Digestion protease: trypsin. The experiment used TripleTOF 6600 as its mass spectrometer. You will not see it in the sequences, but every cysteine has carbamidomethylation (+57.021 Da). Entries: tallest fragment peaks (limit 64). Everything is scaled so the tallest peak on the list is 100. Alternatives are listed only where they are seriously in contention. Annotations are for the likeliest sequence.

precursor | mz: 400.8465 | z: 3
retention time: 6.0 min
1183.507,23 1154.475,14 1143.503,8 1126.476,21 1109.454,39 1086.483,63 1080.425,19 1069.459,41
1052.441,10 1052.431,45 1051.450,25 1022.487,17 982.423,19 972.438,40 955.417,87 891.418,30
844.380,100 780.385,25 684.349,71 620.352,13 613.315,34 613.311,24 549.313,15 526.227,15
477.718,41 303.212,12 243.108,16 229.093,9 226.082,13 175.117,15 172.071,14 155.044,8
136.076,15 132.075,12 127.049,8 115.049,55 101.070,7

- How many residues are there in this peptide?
  Its length is 10 residues.

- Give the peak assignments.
  175.12 y1 +R, 303.21 y2 +K, 613.32 y4 +YM[+15.9949], 684.35 y5 +A, 844.38 y6 +C, 972.44 y7 +Q, 1086.48 y8 +N, 1143.50 y9 +G, 115.05 b2 +GG, 229.09 b3 +N, 549.31 y4-CH4SO, 620.35 y5-CH4SO, 780.39 y6-CH4SO, 955.42 y7-NH3, 1022.49 y8-CH4SO, 1069.46 y8-NH3, 1126.48 y9-NH3, 172.07 int GN, 243.11 int NQ, 101.07 imm. Q, 136.08 imm. Y

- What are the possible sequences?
  GGNQCAYM[+15.9949]KR
Probability correct: 99%

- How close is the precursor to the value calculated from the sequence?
  The expected m/z is 400.8465, making the error +0.1 ppm.